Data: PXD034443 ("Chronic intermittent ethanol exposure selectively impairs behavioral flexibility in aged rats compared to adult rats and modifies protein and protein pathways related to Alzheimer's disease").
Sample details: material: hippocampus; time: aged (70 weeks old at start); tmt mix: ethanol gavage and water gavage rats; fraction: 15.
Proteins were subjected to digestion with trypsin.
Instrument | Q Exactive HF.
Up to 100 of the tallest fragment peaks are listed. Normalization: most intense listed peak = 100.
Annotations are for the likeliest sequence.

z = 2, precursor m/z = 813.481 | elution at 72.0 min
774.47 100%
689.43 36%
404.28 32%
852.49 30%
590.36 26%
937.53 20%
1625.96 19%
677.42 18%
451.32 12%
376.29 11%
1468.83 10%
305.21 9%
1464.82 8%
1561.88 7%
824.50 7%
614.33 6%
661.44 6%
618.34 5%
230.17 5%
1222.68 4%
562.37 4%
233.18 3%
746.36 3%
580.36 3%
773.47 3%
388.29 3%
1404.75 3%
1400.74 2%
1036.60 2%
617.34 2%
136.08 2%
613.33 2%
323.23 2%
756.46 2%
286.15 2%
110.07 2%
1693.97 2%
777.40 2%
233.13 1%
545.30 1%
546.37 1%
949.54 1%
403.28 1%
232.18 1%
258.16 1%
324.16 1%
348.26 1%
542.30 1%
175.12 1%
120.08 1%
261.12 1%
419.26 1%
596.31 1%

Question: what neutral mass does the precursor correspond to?
From (m/z − 1.00728) × 2 we get 1624.947 Da.

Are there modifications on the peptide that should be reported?
Yes, it has a TMTpro tag on the N-terminus and a TMTpro tag on K8.

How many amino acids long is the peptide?
8 residues long.

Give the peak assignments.
y1 451.32
y2 580.36
y3 677.42
y4 774.47
y5 937.53
y6 1036.60
y7 1222.68
b1 404.28
b2 590.36
b3 689.43
b4 852.49
b5 949.54
y4-H2O 756.46
a1 376.29
a2 562.37
a3 661.44
a4 824.50
prec 1625.96
internal YP-CO 233.13
internal WV-CO 258.16
internal YP 261.12
internal WV 286.15
internal PPE 324.16
imm Y 136.08
whole tag 305.21

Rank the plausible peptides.
[TMTpro]-VWVYPPEK[TMTpro] (99%)